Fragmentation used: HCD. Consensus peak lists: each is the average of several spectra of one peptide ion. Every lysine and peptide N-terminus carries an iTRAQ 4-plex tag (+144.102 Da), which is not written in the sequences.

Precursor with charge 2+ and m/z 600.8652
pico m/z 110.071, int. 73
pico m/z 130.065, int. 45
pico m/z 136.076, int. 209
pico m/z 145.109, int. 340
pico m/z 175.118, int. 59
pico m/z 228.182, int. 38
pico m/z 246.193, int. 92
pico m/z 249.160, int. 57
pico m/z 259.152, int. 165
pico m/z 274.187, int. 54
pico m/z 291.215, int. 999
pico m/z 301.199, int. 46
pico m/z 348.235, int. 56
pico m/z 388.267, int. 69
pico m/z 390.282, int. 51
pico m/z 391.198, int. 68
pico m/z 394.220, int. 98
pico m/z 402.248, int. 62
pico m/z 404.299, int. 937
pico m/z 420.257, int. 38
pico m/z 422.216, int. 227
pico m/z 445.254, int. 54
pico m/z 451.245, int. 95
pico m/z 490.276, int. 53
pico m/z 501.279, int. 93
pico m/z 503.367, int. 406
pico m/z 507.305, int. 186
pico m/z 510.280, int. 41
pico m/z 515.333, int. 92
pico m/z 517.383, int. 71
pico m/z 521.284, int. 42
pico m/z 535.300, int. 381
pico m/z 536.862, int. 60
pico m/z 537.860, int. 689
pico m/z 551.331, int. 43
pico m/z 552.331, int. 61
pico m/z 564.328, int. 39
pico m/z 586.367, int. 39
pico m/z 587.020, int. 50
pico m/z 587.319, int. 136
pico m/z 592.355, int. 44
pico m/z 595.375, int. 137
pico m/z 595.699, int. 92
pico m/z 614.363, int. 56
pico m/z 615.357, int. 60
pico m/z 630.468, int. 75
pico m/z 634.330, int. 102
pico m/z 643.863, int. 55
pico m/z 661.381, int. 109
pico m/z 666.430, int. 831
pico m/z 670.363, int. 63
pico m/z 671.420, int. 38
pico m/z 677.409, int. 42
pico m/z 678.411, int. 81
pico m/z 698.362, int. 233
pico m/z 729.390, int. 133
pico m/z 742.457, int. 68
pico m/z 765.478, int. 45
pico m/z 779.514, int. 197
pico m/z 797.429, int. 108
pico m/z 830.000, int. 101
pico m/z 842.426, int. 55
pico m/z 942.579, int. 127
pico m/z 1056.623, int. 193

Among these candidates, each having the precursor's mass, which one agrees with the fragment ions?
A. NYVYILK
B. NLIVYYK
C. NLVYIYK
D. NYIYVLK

Answer: D, NYIYVLK.

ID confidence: almost certain, 99%
Explained peaks: y1 = 291.215, y2 = 404.299, y4 = 666.430, y3 = 503.367, b3 = 535.300, tag ion = 145.109, b4 = 698.362, b2 = 422.216, Imm-Y = 136.076, y5 = 779.514, a3 = 507.305, b1 = 259.152, y6 = 942.579, b5 = 797.429, a2 = 394.220, a4 = 670.363, y1-NH3 = 274.187, precursor-NH3++ = 592.355